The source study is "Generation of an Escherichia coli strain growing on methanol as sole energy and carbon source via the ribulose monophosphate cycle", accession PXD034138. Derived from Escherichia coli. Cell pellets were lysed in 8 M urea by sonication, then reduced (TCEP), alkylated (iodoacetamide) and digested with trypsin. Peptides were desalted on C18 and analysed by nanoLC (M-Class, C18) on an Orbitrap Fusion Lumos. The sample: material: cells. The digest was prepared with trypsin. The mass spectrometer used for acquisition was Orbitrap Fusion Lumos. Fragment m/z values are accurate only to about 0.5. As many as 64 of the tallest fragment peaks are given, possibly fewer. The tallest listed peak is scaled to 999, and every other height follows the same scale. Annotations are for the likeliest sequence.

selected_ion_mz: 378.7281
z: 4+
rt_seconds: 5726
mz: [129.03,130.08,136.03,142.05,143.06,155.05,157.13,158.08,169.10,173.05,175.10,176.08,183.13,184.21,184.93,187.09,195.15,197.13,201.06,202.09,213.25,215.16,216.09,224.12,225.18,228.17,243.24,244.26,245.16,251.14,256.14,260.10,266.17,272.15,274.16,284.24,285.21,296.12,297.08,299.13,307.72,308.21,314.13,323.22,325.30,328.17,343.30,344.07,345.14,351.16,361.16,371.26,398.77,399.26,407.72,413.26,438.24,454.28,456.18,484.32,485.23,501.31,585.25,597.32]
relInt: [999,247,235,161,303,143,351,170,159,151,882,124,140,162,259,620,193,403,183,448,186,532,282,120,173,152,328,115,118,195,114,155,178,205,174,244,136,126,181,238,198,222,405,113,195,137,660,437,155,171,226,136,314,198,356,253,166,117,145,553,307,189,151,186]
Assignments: 175.10 is y1 +R, 501.31 is y4 +AVR, 407.72 is y7++ +EAI, 215.16 is b2 +DV, 456.18 is b4 +KI, 157.13 is y1-H2O, 187.09 is a2, 343.30 is b3 or y6++, 585.25 is b5 or y10++
Possible identities:
  DVKIEIEAIAVRR, 0.99
Modifications: none; Error: +0.1 ppm; Intensity explained: 24%; Backbone bonds with an ion: 5 of 12; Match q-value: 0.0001; Order not fixed by the main ion series: D1-V2, K3-I4, E5-I6, E7-I9, A10-R12